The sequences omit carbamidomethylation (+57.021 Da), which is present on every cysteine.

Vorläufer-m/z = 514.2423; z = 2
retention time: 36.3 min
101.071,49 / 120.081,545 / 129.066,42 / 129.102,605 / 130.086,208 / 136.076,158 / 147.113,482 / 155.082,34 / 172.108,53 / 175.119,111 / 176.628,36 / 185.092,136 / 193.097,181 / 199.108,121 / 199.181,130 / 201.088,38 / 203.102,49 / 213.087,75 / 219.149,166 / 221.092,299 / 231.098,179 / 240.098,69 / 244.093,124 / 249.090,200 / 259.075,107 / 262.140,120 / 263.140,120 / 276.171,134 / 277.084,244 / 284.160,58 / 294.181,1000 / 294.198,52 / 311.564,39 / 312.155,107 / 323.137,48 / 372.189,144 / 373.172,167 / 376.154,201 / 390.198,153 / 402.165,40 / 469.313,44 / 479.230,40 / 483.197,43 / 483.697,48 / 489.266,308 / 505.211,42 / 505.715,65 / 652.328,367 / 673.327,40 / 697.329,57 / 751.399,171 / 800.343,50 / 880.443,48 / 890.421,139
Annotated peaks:
* 147.113 = y1
* 262.140 = y2
* 390.198 = y3
* 489.266 = y4
* 652.328 = y5
* 751.399 = y6
* 880.443 = y7
* 277.084 = b2
* 376.154 = b3
* 129.102 = y1-H2O
* 130.086 = y1-NH3
* 372.189 = y3-H2O
* 373.172 = y3-NH3
* 213.087 = b2-CH4SO
* 259.075 = b2-H2O
* 312.155 = b3-CH4SO
* 249.090 = a2
* 101.071 = immonium Q
* 136.076 = immonium Y
Interpretation: M(+15.99)EVYVQDK
Match probability: 99%
Modified residues: oxidation on M1
Monoisotopic mass: 1026.4692 Da
Precursor error: +0.8 ppm
Explained intensity: 47%
Bonds covered: 7 of 7
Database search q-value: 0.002
Protein: Sortilin-related receptor (SORL1, A0A2B4RNG0)
Position in protein: 1194-1201
Taxon: Stylophora pistillata

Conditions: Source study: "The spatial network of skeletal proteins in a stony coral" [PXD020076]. Organism(s): Stylophora pistillata. Peptides were generated by digestion with trypsin. The instrument was Q Exactive HF.